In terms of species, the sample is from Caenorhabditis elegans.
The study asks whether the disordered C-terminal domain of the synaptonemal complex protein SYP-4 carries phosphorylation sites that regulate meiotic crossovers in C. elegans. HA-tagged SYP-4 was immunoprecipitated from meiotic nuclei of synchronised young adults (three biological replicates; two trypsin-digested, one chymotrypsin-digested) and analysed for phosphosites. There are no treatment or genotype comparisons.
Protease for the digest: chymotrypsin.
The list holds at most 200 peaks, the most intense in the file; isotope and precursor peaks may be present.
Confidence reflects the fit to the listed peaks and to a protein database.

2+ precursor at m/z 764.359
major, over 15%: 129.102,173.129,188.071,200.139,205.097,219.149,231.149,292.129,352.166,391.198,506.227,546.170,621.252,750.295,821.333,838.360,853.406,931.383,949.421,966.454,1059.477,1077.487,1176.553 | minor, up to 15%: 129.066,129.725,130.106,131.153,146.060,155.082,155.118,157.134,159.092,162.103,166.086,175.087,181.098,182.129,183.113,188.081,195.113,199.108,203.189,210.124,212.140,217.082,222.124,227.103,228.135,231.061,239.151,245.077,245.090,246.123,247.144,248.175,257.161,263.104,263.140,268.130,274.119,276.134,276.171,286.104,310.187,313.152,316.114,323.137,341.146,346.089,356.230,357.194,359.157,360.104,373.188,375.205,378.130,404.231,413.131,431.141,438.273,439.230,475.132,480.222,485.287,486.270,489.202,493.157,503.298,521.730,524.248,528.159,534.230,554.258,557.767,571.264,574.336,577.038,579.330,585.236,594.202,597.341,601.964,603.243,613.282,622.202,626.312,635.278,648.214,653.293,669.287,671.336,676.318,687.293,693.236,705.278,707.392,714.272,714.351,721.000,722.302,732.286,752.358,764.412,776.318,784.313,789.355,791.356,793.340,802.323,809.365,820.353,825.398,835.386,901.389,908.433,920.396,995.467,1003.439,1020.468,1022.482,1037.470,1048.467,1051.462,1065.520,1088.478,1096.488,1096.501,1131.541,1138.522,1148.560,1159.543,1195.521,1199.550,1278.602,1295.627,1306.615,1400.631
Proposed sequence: KFDDDEAKQVFW, very high
Modifications: none
Chemical formula: C71H98N16O22
Matched intensity: 37%
Backbone bonds with an ion: 10 of 11
Source protein: Threonine--tRNA ligase, cytoplasmic (tars-1, P52709)
Location: 142-153
Ions assigned: 159.092 is Imm-W, 205.097 is y1, 248.175 is a2, 276.171 is b2, 316.114 is int. DEA, 346.089 is int. DDD, 352.166 is y2, 356.230 is int. KQV, 360.104 is int. DDE, 373.188 is b3-H2O, 375.205 is int. QVF, 378.130 is int. FDD, 391.198 is b3, 431.141 is int. DDEA, 475.132 is int. DDDE, 489.202 is b4-NH3, 493.157 is int. FDDD, 503.298 is int. KQVF, 506.227 is b4, 603.243 is b5-H2O, 621.252 is b5, 707.392 is y5, 722.302 is a6, 732.286 is b6-H2O, 750.295 is b6, 793.340 is a7, 821.333 is b7, 949.421 is b8, 1059.477 is b9-H2O, 1077.487 is b9, 1148.560 is a10, 1176.553 is b10